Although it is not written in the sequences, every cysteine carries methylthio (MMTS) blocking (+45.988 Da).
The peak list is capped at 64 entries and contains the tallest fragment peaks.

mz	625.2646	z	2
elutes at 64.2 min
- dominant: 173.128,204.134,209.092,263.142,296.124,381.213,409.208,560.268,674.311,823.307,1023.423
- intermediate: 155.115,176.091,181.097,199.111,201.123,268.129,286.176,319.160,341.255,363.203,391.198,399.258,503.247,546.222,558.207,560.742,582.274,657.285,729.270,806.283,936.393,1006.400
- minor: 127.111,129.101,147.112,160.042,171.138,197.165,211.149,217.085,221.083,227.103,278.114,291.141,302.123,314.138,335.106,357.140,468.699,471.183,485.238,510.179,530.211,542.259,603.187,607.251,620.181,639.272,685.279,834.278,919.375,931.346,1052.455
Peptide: EPSLCNGPSDGK, 99%
PTMs: only the fixed ones
Theoretical neutral mass: 1248.5115 Da
Error: +2.5 ppm
Intensity explained: 67%
Source protein: Salivary lipocalin (HPBE_LOCUS10162, A0A183FQW0)
Taxon: Heligmosomoides polygyrus
Observed mass: 1248.515 Da
Residues whose order the peaks leave open: P8-S9
Assignments:
ion	m/z
y(1)-H2O+	129.101
y(1)+	147.112
int(SL-CO)	173.128
a(2)+	199.111
int(SL)	201.123
y(2)+	204.134
b(2)-H2O+	209.092
b(2)+	227.103
b(3)-H2O+	296.124
b(3)+	314.138
y(3)+	319.160
int(GPSD)	357.140
b(4)-H2O+	409.208
y(9)++	468.699
y(5)-H2O+	485.238
y(5)+	503.247
y(6)-H2O+	542.259
b(5)-H2O+	558.207
y(6)+	560.268
y(11)++	560.742
y(7)-NH3+	657.285
y(7)+	674.311
b(7)-H2O+	729.270
y(8)-NH3+	806.283
y(8)+	823.307
y(9)+	936.393
y(10)-NH3+	1006.400
y(10)+	1023.423

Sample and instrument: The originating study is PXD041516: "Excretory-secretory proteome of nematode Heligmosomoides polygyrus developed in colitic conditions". The biological source of the sample is Heligmosomoides polygyrus bakeri. Experimental condition: material: excretory-secretory products; time: L4 stage (6 days post infection). Protein digestion was performed with trypsin. Data acquired on LTQ Orbitrap Elite.